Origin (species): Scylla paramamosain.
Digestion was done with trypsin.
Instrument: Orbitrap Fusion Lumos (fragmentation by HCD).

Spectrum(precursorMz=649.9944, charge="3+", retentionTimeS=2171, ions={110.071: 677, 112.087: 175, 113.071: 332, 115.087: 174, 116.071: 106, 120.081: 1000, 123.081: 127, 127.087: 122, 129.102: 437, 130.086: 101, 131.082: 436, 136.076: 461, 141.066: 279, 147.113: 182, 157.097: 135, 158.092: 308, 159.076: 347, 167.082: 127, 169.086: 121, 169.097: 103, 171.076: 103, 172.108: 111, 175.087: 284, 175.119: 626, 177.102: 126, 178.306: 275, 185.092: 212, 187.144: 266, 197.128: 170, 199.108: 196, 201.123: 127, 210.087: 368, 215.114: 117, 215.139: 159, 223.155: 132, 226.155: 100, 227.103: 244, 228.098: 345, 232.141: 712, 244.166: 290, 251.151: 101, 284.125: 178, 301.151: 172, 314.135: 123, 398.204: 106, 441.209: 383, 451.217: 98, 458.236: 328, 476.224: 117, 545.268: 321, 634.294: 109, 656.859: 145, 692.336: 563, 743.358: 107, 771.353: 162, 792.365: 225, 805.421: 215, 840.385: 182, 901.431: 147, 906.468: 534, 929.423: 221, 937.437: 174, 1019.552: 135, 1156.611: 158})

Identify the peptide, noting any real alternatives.
1. GTSAGFDRHITIFSPEGR (0.99)

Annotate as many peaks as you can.
110.071 = imm H; 112.087 = imm R-NH3; 120.081 = imm F; 131.082 = a(2); 141.066 = b(2)-H2O; 157.097 = internal SP-CO; 158.092 = y(1)-NH3; 159.076 = b(2); 167.082 = internal SP-H2O; 175.119 = y(1); 185.092 = internal SP; 187.144 = internal IT-CO; 197.128 = internal IT-H2O; 199.108 = internal PE-CO; 215.114 = y(2)-NH3; 215.139 = internal IT; 223.155 = internal HI-CO; 227.103 = internal PE; 228.098 = b(3)-H2O; 232.141 = y(2); 251.151 = internal HI; 284.125 = internal PEG; 314.135 = internal SPE; 441.209 = y(4)-NH3; 458.236 = y(4); 476.224 = internal GFDR; 545.268 = y(5); 656.859 = y(11)++; 692.336 = y(6); 792.365 = b(8); 805.421 = y(7); 901.431 = a(9); 906.468 = y(8); 929.423 = b(9); 1019.552 = y(9); 1156.611 = y(10)

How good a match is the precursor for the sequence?
Computed m/z 649.9939, giving +0.8 ppm error.

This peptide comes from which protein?
Proteasome subunit alpha type (O3P69_001836, A0AAW0V037), residues 4 to 21.

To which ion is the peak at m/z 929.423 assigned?
Identity of m/z 929.423: b(9) - the first 9 residues (GTSAGFDRH), charge 1+.

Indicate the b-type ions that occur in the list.
b2, b8 and b9.